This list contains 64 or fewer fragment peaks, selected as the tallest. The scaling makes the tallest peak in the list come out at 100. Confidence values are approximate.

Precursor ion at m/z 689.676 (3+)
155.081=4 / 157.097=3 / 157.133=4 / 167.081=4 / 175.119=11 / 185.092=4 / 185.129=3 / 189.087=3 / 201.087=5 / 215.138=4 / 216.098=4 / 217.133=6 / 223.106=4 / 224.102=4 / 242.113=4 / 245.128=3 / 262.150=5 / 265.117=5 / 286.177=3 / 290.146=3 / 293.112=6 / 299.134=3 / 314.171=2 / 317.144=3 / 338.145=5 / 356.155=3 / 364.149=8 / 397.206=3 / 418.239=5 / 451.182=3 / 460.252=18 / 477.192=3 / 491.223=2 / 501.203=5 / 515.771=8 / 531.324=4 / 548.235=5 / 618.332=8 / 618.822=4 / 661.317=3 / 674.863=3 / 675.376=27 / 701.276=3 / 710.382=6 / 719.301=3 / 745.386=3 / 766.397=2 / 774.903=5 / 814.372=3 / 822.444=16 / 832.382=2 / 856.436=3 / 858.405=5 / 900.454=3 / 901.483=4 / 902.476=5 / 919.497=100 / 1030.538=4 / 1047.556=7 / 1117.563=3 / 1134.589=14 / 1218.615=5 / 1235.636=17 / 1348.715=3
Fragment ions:
y1: 175.12
y2: 290.15
y3: 418.24
y4: 531.32
y6: 675.38
y7: 822.44
y8: 919.50
y8 2+: 460.25
y9: 1047.56
y10: 1134.59
y11: 1235.64
y12: 1348.72
y12 2+: 674.86
y13 2+: 710.38
y14 2+: 774.90
y15 2+: 856.44
b5: 356.16
b8: 719.30
b9: 832.38
y8-H2O: 901.48
y8-NH3: 902.48
y9-NH3: 1030.54
y9-NH3 2+: 515.77
y10-NH3: 1117.56
y11-NH3: 1218.62
y14-NH3 2+: 766.40
b5-H2O: 338.15
b9-H2O: 814.37
int(GP): 155.08
int(PS-CO): 157.10
int(AI-CO): 157.13
int(PS-H2O): 167.08
int(PS): 185.09
int(AI): 185.13
int(TS): 189.09
int(EA): 201.09
int(IT): 215.14
int(SQ): 216.10
int(PF-CO): 217.13
int(GPS-H2O): 224.10
int(GPS): 242.11
int(PF): 245.13
int(YE-CO): 265.12
int(AIT): 286.18
int(YE): 293.11
int(GGPS): 299.13
int(EAI): 314.17
int(TSQ): 317.14
int(YEA): 364.15
int(SYEA): 451.18
int(PSYEA): 548.24
int(PSYEAI): 661.32
Top hit: GGGPSYEAITSQPFGSIKDR
How sure: confident
Other contenders: none
Modifications: none
Molecular formula: C90H139N25O31
Monoisotopic mass: 2066.0069 Da
Matched intensity: 89%
Organism: Streptococcus mutans
Measured neutral mass: 2066.006 Da
Stretches of unproven order: G1-S5, G15-S16

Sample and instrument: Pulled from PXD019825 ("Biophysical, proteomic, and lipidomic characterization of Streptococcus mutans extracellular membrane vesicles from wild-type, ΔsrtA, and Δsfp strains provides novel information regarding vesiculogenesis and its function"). Derived from Streptococcus mutans serotype C. Conditions of this sample: material: cytoplasmic membrane; medium: Terleckyj defined medium; genotype: srtA deletion. Proteins were cut into peptides with trypsin. Acquisition instrument: Q Exactive HF.